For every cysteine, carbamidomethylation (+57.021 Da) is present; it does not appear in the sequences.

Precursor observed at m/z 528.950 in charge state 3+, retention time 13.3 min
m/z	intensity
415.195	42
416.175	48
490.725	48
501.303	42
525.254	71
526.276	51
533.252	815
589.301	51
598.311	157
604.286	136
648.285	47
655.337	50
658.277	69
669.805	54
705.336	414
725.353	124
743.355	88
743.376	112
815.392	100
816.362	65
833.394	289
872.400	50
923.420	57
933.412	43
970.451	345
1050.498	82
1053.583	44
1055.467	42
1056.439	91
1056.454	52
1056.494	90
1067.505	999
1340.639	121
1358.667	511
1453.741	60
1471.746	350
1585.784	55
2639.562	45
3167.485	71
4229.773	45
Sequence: LLYKPHQTAPCTR 0.99
Molecular formula: C70H113N21O19S
Calculated monoisotopic mass: 1583.8242 Da
Intensity explained: 77%
Bonds covered: 10 of 12
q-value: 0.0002
Annotation: [(501.303, "b4-NH3"), (525.254, "y9-H2O++"), (526.276, "int. YKPH"), (533.252, "y4"), (589.301, "y10-H2O++"), (598.311, "y10++"), (604.286, "y5"), (655.337, "b11++"), (705.336, "y6"), (815.392, "y7-H2O"), (816.362, "y7-NH3"), (833.394, "y7"), (970.451, "y8"), (1067.505, "y9"), (1340.639, "y11-H2O"), (1358.667, "y11"), (1453.741, "y12-H2O"), (1471.746, "y12")]

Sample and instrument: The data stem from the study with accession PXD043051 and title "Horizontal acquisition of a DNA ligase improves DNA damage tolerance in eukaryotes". This one is from Adineta vaga. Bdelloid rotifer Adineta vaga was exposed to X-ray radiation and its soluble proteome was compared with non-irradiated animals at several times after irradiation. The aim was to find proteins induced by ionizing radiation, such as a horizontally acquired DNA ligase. The sample was digested using trypsin. Recorded on timsTOF Pro.